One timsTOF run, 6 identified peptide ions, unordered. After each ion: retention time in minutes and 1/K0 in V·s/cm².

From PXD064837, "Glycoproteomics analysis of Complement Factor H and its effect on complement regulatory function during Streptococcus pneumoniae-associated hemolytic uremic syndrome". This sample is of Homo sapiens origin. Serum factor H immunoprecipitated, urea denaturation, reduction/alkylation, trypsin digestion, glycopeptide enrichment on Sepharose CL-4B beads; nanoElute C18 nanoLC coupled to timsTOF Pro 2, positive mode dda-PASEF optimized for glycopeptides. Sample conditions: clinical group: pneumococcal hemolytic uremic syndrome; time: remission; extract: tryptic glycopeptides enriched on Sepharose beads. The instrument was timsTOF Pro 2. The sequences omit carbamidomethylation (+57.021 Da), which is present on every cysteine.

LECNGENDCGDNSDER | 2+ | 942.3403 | 4.1 min | 1.028
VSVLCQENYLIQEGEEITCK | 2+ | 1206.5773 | 16.9 min | 1.251
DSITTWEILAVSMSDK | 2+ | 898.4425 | 20.1 min | 1.109
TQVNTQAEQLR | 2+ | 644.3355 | 6.6 min | 0.941
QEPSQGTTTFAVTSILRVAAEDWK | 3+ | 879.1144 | 21.4 min | 1.126
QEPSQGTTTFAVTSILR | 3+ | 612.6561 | 15.7 min | 0.968